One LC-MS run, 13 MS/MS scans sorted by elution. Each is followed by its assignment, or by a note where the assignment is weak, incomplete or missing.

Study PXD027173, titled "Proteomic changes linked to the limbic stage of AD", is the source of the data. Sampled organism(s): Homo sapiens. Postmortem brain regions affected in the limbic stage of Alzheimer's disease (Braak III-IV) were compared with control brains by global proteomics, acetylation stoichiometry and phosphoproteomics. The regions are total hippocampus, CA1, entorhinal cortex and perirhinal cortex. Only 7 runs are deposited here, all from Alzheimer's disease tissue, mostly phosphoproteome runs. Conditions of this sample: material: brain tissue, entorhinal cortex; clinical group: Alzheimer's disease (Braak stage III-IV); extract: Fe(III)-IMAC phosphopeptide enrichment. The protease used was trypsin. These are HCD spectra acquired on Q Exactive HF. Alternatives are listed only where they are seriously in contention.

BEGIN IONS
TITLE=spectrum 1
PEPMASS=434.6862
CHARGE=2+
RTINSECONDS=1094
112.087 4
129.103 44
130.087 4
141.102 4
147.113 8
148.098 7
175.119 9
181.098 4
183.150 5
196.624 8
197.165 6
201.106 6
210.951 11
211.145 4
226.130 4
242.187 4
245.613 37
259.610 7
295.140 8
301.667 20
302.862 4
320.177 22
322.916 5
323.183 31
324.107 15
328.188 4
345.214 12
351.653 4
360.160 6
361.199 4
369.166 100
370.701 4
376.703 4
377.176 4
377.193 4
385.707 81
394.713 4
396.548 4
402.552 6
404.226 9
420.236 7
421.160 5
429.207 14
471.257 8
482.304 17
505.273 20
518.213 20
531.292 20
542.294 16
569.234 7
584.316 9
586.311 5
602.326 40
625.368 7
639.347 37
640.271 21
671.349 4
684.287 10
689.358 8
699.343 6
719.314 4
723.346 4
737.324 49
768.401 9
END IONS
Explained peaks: 147.113 (y1 +K), 345.214 (y3 +PT), 569.234 (y5 +GS[+79.9663]), 640.271 (y6 +A), 737.324 (y7 +P), 369.166 (y7²⁺), 129.103 (y1-H2O), 130.087 (y1-NH3), 328.188 (y3-NH3), 471.257 (y5-H3PO4), 542.294 (y6-H3PO4), 639.347 (y7-H3PO4), 719.314 (y7-H2O), 320.177 (y7-H3PO4²⁺), 360.160 (y7-H2O²⁺), 201.106 (a2)
Candidate: MPAGS[+79.9663]PTK
How sure: confident, 99%
Alternatives: none
Modified residues: phosphorylation on S5
Molecular formula: C33H58N9O14PS
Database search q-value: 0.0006
Source protein: Palmitoyltransferase ZDHHC23 (ZDHHC23, Q8IYP9)
Precursor neutral mass: 867.358 Da

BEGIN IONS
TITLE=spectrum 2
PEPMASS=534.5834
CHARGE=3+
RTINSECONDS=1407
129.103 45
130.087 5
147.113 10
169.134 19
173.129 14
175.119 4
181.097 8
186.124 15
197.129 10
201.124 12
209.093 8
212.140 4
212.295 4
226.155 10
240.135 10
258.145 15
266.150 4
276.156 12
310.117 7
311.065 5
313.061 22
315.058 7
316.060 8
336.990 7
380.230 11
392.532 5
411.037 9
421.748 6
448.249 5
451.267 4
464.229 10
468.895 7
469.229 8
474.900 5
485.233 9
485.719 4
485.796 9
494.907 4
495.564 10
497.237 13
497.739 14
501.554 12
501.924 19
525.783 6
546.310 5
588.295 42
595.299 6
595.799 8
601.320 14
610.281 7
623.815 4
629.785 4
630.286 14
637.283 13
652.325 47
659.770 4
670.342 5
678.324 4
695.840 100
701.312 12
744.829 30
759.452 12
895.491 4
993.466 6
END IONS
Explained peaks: 175.119 (y1 +R), 637.283 (y9²⁺), 701.312 (y11²⁺ +GA), 744.829 (y12²⁺ +S), 201.124 (b2 +IS), 258.145 (b3 +G), 588.295 (y9-H3PO4²⁺), 623.815 (y10-H3PO4²⁺), 652.325 (y11-H3PO4²⁺), 695.840 (y12-H3PO4²⁺), 240.135 (b3-H2O), 173.129 (a2), 501.924 (precursor-H3PO4³⁺)
Candidate: ISGAPEKYES[+79.9663]ERR
How sure: fairly confident, 90%
Alternatives: none
Modified residues: phosphorylation on S10
Molecular formula: C64H105N20O26P
Source protein: Myelin-associated glycoprotein (MAG, P20916)
Precursor neutral mass: 1600.728 Da

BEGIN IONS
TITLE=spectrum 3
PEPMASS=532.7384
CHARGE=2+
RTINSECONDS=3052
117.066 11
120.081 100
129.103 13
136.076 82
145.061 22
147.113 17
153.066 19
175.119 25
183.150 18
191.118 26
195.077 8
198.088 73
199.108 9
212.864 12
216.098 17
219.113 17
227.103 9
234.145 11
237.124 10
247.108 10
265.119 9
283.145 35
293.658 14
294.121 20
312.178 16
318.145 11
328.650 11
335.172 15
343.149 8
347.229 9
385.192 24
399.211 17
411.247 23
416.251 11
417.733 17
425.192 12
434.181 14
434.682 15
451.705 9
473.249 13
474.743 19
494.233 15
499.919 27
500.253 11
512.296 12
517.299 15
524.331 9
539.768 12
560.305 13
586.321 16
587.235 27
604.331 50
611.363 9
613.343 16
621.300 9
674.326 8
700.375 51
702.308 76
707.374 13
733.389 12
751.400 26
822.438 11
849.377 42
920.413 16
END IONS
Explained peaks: 147.113 (y1 +K), 234.145 (y2 +S), 347.229 (y3 +I), 702.308 (y6 +STS[+79.9663]), 849.377 (y7 +F), 425.192 (y7²⁺), 920.413 (y8 +A), 145.061 (b2 +GS), 216.098 (b3 +A), 129.103 (y1-H2O), 416.251 (y4-H3PO4), 517.299 (y5-H3PO4), 604.331 (y6-H3PO4), 751.400 (y7-H3PO4), 822.438 (y8-H3PO4), 451.705 (y8-H2O²⁺), 198.088 (b3-H2O), 117.066 (a2), 191.118 (int AF-CO), 219.113 (int AF), 120.081 (Imm-F)
Candidate: GSAFSTS[+79.9663]ISK
How sure: fairly confident, 90%
Alternatives: GSAFST[+79.9663]SISK (doubtful, 5%)
Localization is not certain.
Modified residues: phosphorylation on S7
Molecular formula: C42H70N11O19P
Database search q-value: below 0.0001
Source protein: Phenylalanine--tRNA ligase alpha subunit (FARSA, Q9Y285)
Precursor neutral mass: 1063.462 Da

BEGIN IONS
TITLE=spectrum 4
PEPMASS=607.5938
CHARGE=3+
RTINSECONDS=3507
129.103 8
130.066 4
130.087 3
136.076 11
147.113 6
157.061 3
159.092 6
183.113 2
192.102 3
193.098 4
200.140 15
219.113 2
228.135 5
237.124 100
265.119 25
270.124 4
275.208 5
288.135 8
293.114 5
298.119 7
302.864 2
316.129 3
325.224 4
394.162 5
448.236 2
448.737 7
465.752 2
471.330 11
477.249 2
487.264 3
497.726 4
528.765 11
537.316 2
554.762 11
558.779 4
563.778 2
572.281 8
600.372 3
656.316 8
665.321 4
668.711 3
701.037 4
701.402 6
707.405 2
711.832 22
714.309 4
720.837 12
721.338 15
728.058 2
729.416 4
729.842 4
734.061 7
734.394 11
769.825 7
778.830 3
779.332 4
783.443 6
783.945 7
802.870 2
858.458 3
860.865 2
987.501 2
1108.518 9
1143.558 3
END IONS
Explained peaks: 147.113 (y1 +K), 275.208 (y2 +K), 471.330 (y4 +PV), 600.372 (y5 +E), 729.416 (y6 +E), 858.458 (y7 +E), 987.501 (y8 +E), 714.309 (y11²⁺ +WSS[+79.9663]), 778.830 (y12²⁺ +E), 265.119 (b2 +TY), 394.162 (b3 +E), 129.103 (y1-H2O), 130.087 (y1-NH3), 528.765 (y9-H3PO4²⁺), 1143.558 (y10-H3PO4), 572.281 (y10-H3PO4²⁺), 665.321 (y11-H3PO4²⁺), 729.842 (y12-H3PO4²⁺), 769.825 (y12-H2O²⁺), 237.124 (a2), 288.135 (int EW-CO), 293.114 (int YE), 298.119 (int EW-H2O), 316.129 (int EW), 325.224 (int PVK), 136.076 (Imm-Y), 159.092 (Imm-W), 779.332 (y12²⁺ 13C)
Candidate: TYEWSS[+79.9663]EEEEPVKK
How sure: fairly confident, 90%
Alternatives: TYEWS[+79.9663]SEEEEPVKK (doubtful, 10%)
Localization is not certain.
Modified residues: phosphorylation on S6
Molecular formula: C77H114N17O32P
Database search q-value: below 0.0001
Source protein: Atlastin-1 (ATL1, Q8WXF7)
Precursor neutral mass: 1819.760 Da

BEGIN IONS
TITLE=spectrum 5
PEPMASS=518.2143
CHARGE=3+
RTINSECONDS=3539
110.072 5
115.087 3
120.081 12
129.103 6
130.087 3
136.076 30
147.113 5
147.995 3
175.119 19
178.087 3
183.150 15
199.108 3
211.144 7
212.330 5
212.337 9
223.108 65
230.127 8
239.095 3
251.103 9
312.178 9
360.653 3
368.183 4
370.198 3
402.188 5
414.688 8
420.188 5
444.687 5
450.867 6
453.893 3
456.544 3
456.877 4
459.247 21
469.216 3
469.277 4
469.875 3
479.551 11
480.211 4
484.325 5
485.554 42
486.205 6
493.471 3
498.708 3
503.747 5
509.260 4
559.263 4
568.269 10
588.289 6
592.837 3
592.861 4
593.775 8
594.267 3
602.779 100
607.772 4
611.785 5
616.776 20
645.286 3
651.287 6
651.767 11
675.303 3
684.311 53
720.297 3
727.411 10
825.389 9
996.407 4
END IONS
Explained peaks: 175.119 (y1 +R), 312.178 (y2 +H), 459.247 (y3 +F), 230.127 (y3²⁺), 588.289 (y4 +E), 368.183 (y5²⁺ +F), 503.747 (y7²⁺ +RD), 568.269 (y8²⁺ +E), 651.767 (y9²⁺ +S[+79.9663]), 251.103 (b2 +SY), 559.263 (y8-H2O²⁺), 602.779 (y9-H3PO4²⁺), 684.311 (y10-H3PO4²⁺), 720.297 (b6-H3PO4), 360.653 (b6-H3PO4²⁺), 996.407 (b8-H3PO4), 498.708 (b8-H3PO4²⁺), 223.108 (a2), 485.554 (precursor-H3PO4³⁺), 110.072 (Imm-H), 120.081 (Imm-F), 136.076 (Imm-Y)
Candidate: SYS[+79.9663]ERDFEFHR
How sure: confident, 99%
Alternatives: none
Modified residues: phosphorylation on S3
Molecular formula: C65H90N19O24P
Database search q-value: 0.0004
Source protein: Anion exchange protein 3 (SLC4A3, P48751)
Precursor neutral mass: 1551.621 Da

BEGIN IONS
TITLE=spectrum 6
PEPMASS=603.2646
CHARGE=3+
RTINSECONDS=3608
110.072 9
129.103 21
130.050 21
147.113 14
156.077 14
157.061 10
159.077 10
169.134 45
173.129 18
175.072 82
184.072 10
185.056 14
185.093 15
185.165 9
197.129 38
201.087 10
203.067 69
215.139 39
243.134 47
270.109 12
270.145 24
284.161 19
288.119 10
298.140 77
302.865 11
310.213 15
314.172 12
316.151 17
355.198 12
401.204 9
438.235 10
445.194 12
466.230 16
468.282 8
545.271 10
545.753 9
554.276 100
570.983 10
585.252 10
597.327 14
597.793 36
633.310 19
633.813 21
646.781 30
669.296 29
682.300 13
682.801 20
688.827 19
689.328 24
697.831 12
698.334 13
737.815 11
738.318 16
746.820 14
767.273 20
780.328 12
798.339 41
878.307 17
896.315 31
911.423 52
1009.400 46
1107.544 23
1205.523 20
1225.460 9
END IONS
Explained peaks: 147.113 (y1 +K), 767.273 (y6), 896.315 (y7 +E), 1009.400 (y8 +L), 1205.523 (y10 +PV), 646.781 (y11²⁺ +S), 682.300 (y12²⁺ +A), 746.820 (y13²⁺ +E), 203.067 (b2 +DS), 316.151 (b3 +L), 445.194 (b4 +E), 129.103 (y1-H2O), 669.296 (y6-H3PO4), 798.339 (y7-H3PO4), 878.307 (y7-H2O), 911.423 (y8-H3PO4), 1107.544 (y10-H3PO4), 597.793 (y11-H3PO4²⁺), 633.310 (y12-H3PO4²⁺), 697.831 (y13-H3PO4²⁺), 737.815 (y13-H2O²⁺), 185.056 (b2-H2O), 298.140 (b3-H2O), 585.252 (b6-H2O), 175.072 (a2), 159.077 (int AS), 169.134 (int PV-CO), 185.093 (int SP), 197.129 (int PV), 201.087 (int EA), 215.139 (int LE-CO), 243.134 (int LE), 270.109 (int EAS-H2O), 284.161 (int SPV), 288.119 (int EAS), 310.213 (int PVL), 314.172 (int LEA), 355.198 (int ASPV), 401.204 (int SLEA), 110.072 (Imm-H), 633.813 (y12-H3PO4²⁺ 13C), 682.801 (y12²⁺ 13C), 698.334 (y13-H3PO4²⁺ 13C), 738.318 (y13-H2O²⁺ 13C)
Candidate: DSLEASPVLEDNSS[+79.9663]HK
How sure: tentative, 50%
Alternatives: DSLEASPVLEDNS[+79.9663]SHK (tentative, 45%)
Localization is not certain.
Source protein: Ankyrin-2 (ANK2, Q01484)
Precursor neutral mass: 1806.772 Da

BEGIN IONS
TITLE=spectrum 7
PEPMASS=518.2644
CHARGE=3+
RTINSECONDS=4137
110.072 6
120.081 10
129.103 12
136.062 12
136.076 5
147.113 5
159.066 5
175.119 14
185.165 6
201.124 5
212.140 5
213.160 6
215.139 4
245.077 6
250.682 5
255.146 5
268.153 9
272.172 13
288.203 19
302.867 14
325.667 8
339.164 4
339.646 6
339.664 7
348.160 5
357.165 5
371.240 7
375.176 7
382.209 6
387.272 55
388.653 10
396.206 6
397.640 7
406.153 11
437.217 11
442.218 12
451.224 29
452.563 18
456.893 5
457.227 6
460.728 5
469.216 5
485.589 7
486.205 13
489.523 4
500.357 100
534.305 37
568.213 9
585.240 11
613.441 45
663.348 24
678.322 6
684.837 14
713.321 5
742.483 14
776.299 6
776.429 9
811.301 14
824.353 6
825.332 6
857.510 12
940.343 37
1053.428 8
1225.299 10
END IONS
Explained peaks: 175.119 (y1 +R), 288.203 (y2 +I), 387.272 (y3 +V), 500.357 (y4 +L), 250.682 (y4²⁺), 613.441 (y5 +I), 742.483 (y6 +E), 857.510 (y7 +D), 568.213 (b5), 811.301 (b7 +QD), 406.153 (b7²⁺), 940.343 (b8 +E), 1053.428 (b9 +I), 212.140 (b2-H3PO4), 713.321 (b7-H3PO4), 357.165 (b7-H3PO4²⁺), 397.640 (b7-NH3²⁺), 185.165 (int LV-CO), 213.160 (int LV), 245.077 (int DE)
Candidate: KT[+79.9663]SGNQDEILVIR
How sure: tentative, 55%
Alternatives: KTS[+79.9663]GNQDEILVIR (tentative, 45%)
Localization is not certain.
Source protein: Dynamin-1 (DNM1, Q05193)
Precursor neutral mass: 1551.771 Da

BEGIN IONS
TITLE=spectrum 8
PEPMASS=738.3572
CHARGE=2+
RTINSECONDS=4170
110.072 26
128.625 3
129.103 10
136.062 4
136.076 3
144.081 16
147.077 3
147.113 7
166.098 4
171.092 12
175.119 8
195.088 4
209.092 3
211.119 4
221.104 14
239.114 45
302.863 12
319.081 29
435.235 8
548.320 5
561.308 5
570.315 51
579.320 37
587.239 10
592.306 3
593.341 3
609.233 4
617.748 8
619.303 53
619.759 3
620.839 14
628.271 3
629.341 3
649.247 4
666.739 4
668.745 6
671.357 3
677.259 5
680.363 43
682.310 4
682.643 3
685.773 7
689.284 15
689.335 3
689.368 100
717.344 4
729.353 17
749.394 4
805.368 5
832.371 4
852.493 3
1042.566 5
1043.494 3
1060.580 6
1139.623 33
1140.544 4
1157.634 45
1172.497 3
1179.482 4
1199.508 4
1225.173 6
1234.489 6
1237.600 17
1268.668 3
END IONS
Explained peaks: 175.119 (y1 +R), 435.235 (y3 +PY), 548.320 (y4 +L), 749.394 (y7 +GGS), 1043.494 (y9 +T[+79.9663]I), 1140.544 (y10 +P), 1237.600 (y11 +P), 619.303 (y11²⁺), 239.114 (b2 +HT), 1042.566 (y10-H3PO4), 1139.623 (y11-H3PO4), 570.315 (y11-H3PO4²⁺), 620.839 (y12-H3PO4²⁺), 221.104 (b2-H2O), 629.341 (b6-H3PO4), 211.119 (a2), 689.368 (precursor-H3PO4²⁺), 729.353 (precursor-H2O²⁺), 110.072 (Imm-H), 136.076 (Imm-Y)
Candidate: HTPPT[+79.9663]IGGSLPYR
How sure: confident, 98%
Alternatives: none
Modified residues: phosphorylation on T5
Molecular formula: C63H99N18O21P
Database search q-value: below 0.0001
Source protein: Abl interactor 2 (ABI2, Q9NYB9)
Precursor neutral mass: 1474.700 Da

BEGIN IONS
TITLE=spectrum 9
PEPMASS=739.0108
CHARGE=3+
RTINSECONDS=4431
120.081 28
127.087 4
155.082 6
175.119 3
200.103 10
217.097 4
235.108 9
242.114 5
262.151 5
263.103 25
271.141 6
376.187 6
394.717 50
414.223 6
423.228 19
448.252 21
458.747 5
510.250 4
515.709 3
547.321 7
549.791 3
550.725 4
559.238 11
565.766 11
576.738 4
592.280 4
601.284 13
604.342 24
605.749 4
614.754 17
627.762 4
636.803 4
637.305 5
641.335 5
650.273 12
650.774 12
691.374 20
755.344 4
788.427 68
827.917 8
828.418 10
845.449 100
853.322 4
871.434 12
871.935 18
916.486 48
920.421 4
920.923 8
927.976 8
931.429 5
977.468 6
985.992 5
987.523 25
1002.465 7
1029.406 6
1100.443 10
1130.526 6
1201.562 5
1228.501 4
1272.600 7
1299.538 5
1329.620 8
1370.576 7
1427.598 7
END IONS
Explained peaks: 175.119 (y1 +R), 262.151 (y2 +S), 448.252 (y4 +SV), 547.321 (y5 +V), 604.342 (y6 +G), 691.374 (y7 +S), 788.427 (y8 +P), 394.717 (y8²⁺), 845.449 (y9 +G), 423.228 (y9²⁺), 916.486 (y10 +A), 458.747 (y10²⁺), 987.523 (y11 +A), 920.421 (y19²⁺), 263.103 (b2 +FD), 376.187 (b3 +L), 1029.406 (b9), 1100.443 (b10 +A), 550.725 (b10²⁺), 1228.501 (b11 +Q), 614.754 (b11²⁺), 1299.538 (b12 +A), 650.273 (b12²⁺), 1370.576 (b13 +A), 1427.598 (b14 +G), 828.418 (y9-NH3), 414.223 (y9-H2O²⁺), 827.917 (y18-H3PO4²⁺), 871.434 (y19-H3PO4²⁺), 927.976 (y20-H3PO4²⁺), 931.429 (b9-H3PO4), 1002.465 (b10-H3PO4), 1130.526 (b11-H3PO4), 565.766 (b11-H3PO4²⁺), 605.749 (b11-H2O²⁺), 1201.562 (b12-H3PO4), 601.284 (b12-H3PO4²⁺), 1272.600 (b13-H3PO4), 636.803 (b13-H3PO4²⁺), 1329.620 (b14-H3PO4), 235.108 (a2), 127.087 (int GP-CO), 155.082 (int GP), 200.103 (int AQ), 242.114 (int GPS), 271.141 (int AQA), 120.081 (Imm-F), 637.305 (b13-H3PO4²⁺ 13C), 650.774 (b12²⁺ 13C), 871.935 (y19-H3PO4²⁺ 13C)
Candidate: FDLSGS[+79.9663]RGEAQAAGPSGVSVSR
How sure: fairly confident, 90%
Alternatives: FDLS[+79.9663]GSRGEAQAAGPSGVSVSR (doubtful, 5%)
Localization is not certain.
Modified residues: phosphorylation on S6
Molecular formula: C88H144N29O36P
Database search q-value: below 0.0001
Source protein: Kelch repeat and BTB domain-containing protein 11 (KBTBD11, O94819)
Precursor neutral mass: 2214.011 Da

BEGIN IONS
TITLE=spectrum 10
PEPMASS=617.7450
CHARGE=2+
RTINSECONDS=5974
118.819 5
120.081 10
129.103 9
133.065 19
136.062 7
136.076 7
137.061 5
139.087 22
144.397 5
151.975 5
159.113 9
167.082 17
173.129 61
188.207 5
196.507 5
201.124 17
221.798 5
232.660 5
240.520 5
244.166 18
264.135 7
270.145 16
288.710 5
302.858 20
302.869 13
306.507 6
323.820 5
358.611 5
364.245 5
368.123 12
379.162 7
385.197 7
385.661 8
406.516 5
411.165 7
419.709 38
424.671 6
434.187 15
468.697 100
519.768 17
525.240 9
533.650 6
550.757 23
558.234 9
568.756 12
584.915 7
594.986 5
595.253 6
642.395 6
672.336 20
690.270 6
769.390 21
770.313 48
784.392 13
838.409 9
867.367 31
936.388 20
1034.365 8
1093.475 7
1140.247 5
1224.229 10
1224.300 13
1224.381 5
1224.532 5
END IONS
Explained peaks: 867.367 (y6), 434.187 (y6²⁺), 1034.365 (y7 +S[+79.9663]), 201.124 (b2 +LS), 368.123 (b3 +S[+79.9663]), 769.390 (y6-H3PO4), 385.197 (y6-H3PO4²⁺), 936.388 (y7-H3PO4), 468.697 (y7-H3PO4²⁺), 270.145 (b3-H3PO4), 173.129 (a2), 568.756 (precursor-H3PO4²⁺)
Candidate: LSS[+79.9663]RHT[+79.9663]M[+15.9949]AR
How sure: leaning, 75%
Alternatives: LSS[+79.9663]HRT[+79.9663]M[+15.9949]AR (doubtful, 5%)
Two adjacent residues could be the other way round.
Precursor neutral mass: 1233.475 Da

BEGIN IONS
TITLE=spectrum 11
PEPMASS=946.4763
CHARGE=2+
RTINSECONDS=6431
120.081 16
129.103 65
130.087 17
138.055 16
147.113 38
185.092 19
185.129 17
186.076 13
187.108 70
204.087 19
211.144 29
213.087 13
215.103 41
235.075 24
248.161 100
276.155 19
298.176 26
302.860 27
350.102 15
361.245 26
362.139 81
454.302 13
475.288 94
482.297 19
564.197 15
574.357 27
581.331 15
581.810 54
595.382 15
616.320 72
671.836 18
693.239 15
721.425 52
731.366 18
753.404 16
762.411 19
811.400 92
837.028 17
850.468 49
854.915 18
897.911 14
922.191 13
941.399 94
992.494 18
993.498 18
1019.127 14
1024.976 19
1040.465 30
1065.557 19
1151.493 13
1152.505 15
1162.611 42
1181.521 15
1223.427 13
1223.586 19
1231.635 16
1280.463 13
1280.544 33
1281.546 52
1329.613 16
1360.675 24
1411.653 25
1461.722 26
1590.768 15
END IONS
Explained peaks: 147.113 (y1 +K), 248.161 (y2 +T), 941.399 (y9), 1040.465 (y10 +V), 185.129 (b2 +AL), 482.297 (b5 +SPL), 595.382 (b6 +L), 129.103 (y1-H2O), 130.087 (y1-NH3), 1151.493 (y11-H2O), 1280.544 (y12-NH3), 454.302 (a5), 1152.505 (y11-H2O 13C)
Candidate: ALSPLLQEVPSASSS[+79.9663]PTK
How sure: tentative, 50%
Alternatives: ALSPLLQEVPSASS[+79.9663]SPTK (doubtful, 25%); ALSPLLQEVPSAS[+79.9663]SSPTK (doubtful, 15%)
Localization is not certain.
Source protein: Protocadherin-17 (PCDH17, O14917)
Precursor neutral mass: 1890.938 Da

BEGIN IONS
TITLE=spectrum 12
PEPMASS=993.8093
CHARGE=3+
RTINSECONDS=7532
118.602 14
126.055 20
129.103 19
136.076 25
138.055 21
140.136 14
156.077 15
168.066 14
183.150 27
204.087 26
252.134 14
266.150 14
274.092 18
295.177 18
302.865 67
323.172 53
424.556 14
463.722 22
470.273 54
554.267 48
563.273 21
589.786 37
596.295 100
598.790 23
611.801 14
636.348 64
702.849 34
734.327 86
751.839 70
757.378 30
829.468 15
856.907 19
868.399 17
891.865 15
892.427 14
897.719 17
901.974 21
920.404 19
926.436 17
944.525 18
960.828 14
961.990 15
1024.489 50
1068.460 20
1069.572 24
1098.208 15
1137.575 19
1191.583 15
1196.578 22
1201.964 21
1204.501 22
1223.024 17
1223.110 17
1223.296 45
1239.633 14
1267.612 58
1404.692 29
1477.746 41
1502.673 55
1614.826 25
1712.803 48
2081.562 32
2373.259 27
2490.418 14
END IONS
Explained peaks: 470.273 (y4), 734.327 (y6 +PS[+79.9663]), 920.404 (y7 +W), 1502.673 (y12), 751.839 (y12²⁺), 1712.803 (y14 +PL), 856.907 (y14²⁺), 892.427 (y15²⁺ +A), 868.399 (b8), 1024.489 (b10 +GV), 563.273 (b11²⁺ +T), 1196.578 (b12 +A), 598.790 (b12²⁺), 1267.612 (b13 +A), 1477.746 (b15 +PL), 636.348 (y6-H3PO4), 1404.692 (y12-H3PO4), 702.849 (y12-H3PO4²⁺), 1614.826 (y14-H3PO4), 554.267 (b11-H2O²⁺), 589.786 (b12-H2O²⁺)
Candidate: LHEC[+57.0215]SVAAGVTAAPLPLEDQWPS[+79.9663]PPTR
How sure: fairly confident, 90%
Alternatives: none
Modified residues: carbamidomethylation on C4 and phosphorylation on S23
Molecular formula: C128H200N35O43PS
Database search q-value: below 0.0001
Source protein: SHC-transforming protein 2 (SHC2, P98077)
Precursor neutral mass: 2978.406 Da

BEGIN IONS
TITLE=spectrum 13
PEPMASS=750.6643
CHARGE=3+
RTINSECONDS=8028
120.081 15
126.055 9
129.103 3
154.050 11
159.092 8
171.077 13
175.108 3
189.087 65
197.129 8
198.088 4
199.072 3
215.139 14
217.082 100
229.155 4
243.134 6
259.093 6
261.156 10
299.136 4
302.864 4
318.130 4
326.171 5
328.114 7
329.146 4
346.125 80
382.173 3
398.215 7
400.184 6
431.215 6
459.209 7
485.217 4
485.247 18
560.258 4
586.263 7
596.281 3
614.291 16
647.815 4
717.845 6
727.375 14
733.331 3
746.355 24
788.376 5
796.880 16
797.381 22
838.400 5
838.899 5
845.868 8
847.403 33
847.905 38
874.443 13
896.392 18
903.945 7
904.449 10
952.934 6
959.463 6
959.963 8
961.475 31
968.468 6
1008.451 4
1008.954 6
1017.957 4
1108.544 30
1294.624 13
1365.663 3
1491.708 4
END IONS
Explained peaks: 261.156 (y2 +NK), 398.215 (y3 +H), 485.247 (y4 +S), 614.291 (y5 +E), 727.375 (y6 +L), 874.443 (y7 +F), 961.475 (y8 +S), 1108.544 (y9 +F), 1294.624 (y10 +W), 647.815 (y10²⁺), 1365.663 (y11 +A), 845.868 (y14²⁺ +TGS[+79.9663]), 896.392 (y15²⁺ +T), 952.934 (y16²⁺ +I), 217.082 (b2 +SE), 346.125 (b3 +E), 459.209 (b4 +I), 560.258 (b5 +T), 129.103 (y1-H2O), 596.281 (y5-H2O), 299.136 (y5-NH3²⁺), 717.845 (y12-H3PO4²⁺), 1491.708 (y13-H3PO4), 746.355 (y13-H3PO4²⁺), 796.880 (y14-H3PO4²⁺), 847.403 (y15-H3PO4²⁺), 903.945 (y16-H3PO4²⁺), 968.468 (y17-H3PO4²⁺), 1008.451 (y17-H2O²⁺), 199.072 (b2-H2O), 328.114 (b3-H2O), 189.087 (a2), 318.130 (a3), 431.215 (a4), 197.129 (int IT-H2O), 215.139 (int IT), 243.134 (int EI), 259.093 (int EE), 120.081 (Imm-F), 159.092 (Imm-W), 797.381 (y14-H3PO4²⁺ 13C), 847.905 (y15-H3PO4²⁺ 13C), 904.449 (y16-H3PO4²⁺ 13C), 1008.954 (y17-H2O²⁺ 13C)
Candidate: SEEITTGS[+79.9663]AWFSFLESHNK
How sure: confident, 99%
Alternatives: none
Modified residues: phosphorylation on S8
Molecular formula: C97H141N24O36P
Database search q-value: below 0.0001
Source protein: Astrocytic phosphoprotein PEA-15 (PEA15, Q15121)
Precursor neutral mass: 2248.971 Da